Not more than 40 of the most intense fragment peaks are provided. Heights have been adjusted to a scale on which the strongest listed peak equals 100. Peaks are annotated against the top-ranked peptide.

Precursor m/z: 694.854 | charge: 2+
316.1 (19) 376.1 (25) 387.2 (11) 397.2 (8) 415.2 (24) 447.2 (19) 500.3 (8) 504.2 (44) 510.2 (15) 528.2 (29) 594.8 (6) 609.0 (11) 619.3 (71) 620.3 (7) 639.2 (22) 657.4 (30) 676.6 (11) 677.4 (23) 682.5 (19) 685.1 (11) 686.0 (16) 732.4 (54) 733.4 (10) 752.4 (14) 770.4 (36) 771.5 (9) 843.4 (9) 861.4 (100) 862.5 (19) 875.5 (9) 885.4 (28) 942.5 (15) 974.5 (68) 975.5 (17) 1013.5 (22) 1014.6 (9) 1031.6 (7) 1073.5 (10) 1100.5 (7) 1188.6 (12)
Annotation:
316.1 b3
376.1 y3
387.2 a4
397.2 b4-H2O
415.2 b4
447.2 y4
500.3 a5
504.2 y5
510.2 b5-H2O
528.2 b5
594.8 y11++
619.3 y6
620.3 y6 isotope
657.4 b6
686.0 parent-H2O++
732.4 y7
733.4 y7 isotope
752.4 b7-H2O
770.4 b7
771.5 b7 isotope
843.4 y8-H2O
861.4 y8
862.5 y8 isotope
885.4 b8
942.5 b9
974.5 y9
975.5 y9 isotope
1013.5 b10
1014.6 b10 isotope
1073.5 y10
1100.5 b11
1188.6 y11
Best hit: SLDVIEIDGASNR (prob. 0.99)
Modified residues: none
Chemical formula: C57H97N17O23
Backbone bonds with an ion: 10 of 12
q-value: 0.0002

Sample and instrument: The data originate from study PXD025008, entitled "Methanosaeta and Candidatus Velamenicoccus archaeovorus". Sample details: run type: fraction series; organism: Methanosaeta and Candidatus Velamenicoccus archaeovorus (enrichment culture); material: cells; medium: methanogenic medium with limonene as carbon source; extract: 10 000 S pellet (10kS cells); fraction: gel slice 01. Enzyme used for proteolysis: trypsin. Mass spectrometer LTQ Orbitrap Velos, fragmentation CID. Fragments were measured at unit resolution, so match them within 0.5 m/z.